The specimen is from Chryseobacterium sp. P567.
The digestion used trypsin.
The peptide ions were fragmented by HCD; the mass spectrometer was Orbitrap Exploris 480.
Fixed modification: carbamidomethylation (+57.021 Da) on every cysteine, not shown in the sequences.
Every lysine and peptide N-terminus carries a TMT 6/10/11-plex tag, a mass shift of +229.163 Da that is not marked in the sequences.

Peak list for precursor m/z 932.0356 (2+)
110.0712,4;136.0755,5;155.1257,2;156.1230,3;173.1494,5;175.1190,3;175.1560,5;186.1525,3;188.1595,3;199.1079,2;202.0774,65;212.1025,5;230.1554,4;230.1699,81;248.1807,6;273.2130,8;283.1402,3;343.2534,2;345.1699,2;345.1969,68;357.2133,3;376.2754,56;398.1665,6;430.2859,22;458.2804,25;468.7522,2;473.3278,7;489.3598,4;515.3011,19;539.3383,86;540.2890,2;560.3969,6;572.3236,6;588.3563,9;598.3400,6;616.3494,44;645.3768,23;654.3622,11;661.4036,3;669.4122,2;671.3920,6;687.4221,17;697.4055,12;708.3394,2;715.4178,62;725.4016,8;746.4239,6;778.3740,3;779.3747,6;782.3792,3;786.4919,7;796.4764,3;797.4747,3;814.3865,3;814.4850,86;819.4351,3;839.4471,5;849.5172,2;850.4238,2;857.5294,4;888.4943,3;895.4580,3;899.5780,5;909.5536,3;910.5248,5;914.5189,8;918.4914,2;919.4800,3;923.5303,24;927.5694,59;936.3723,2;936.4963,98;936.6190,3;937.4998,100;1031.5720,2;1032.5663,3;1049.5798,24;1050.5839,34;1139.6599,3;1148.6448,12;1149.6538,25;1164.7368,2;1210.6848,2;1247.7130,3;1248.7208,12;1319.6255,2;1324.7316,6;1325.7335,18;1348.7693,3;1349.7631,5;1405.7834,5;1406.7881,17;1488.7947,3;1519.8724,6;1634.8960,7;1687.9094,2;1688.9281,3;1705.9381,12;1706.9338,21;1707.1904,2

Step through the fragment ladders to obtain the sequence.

The precursor is at m/z 932.0356, its charge is 2+, and its neutral mass is 1862.057 Da.

y ladder as read from the C-terminus, with water plus a proton (19.018) as the base:
y1 376.2754: +357.2576 = K(+229.16)
y2 539.3383: +163.0629 = Y
y3 654.3622: +115.0239 = D
y4 725.4016: +71.0394 = A
y5 839.4471: +114.0455 = N
y6 936.4963: +97.0492 = P
y7 1049.5798: +113.0835 = L/I
y8 1148.6448: +99.0650 = V
y9 1247.7130: +99.0682 = V
y10 1348.7693: +101.0563 = T
y11 1405.7834: +57.0141 = G
Whole peptide (MH+) minus the last y ion: 457.28 = a gap that fits D + L/I, or E + V, after taking off the terminal +229.16 (order open)

b ions: N-terminus first, starting mass one proton (1.007):
b1 345.1969: +344.1896 = D with the terminal +229.16
b2 458.2804: +113.0835 = L/I
b3 515.3011: +57.0207 = G
b4 616.3494: +101.0483 = T
b5 715.4178: +99.0684 = V
b6 814.4850: +99.0672 = V
b7 927.5694: +113.0844 = L/I
b(n) 1324.7316: +397.1622 = an unassigned stretch
From the end of the b ladder to the whole peptide (MH+, less water): 520.32 = a gap that fits K(+229.16) + Y (order open)

We match the spectrum to DIGTVVLPNADYK, calculated mass 1862.056 Da. The mass differences alone cannot distinguish L from I.

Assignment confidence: 0.99
Annotation: 937.4998 [y6 iso1] | 936.4963 [y6] | 539.3383 [y2] | 814.4850 [b6] | 230.1699 [intact tag] | 345.1969 [b1] | 715.4178 [b5] | 927.5694 [b7] | 376.2754 [y1] | 616.3494 [b4] | 458.2804 [b2] | 1049.5798 [y7] | 430.2859 [a2] | 515.3011 [b3] | 687.4221 [a5] | 1148.6448 [y8] | 697.4055 [b5-18] | 654.3622 [y3] | 588.3563 [a4] | 725.4016 [y4] | 786.4919 [a6] | 1324.7316 [b11] | 598.3400 [b4-18] | 398.1665 [internal PNAD] | 839.4471 [y5] | 1405.7834 [y11] | 136.0755 [immonium Y] | 899.5780 [a7] | 212.1025 [internal PN] | 357.2133 [internal GTVV] | 1247.7130 [y9] | 909.5536 [b7-18] | 283.1402 [internal PNA] | 796.4764 [b6-18] | 1348.7693 [y10] | 918.4914 [y6-18] | 468.7522 [y6^2] | 1031.5720 [y7-18]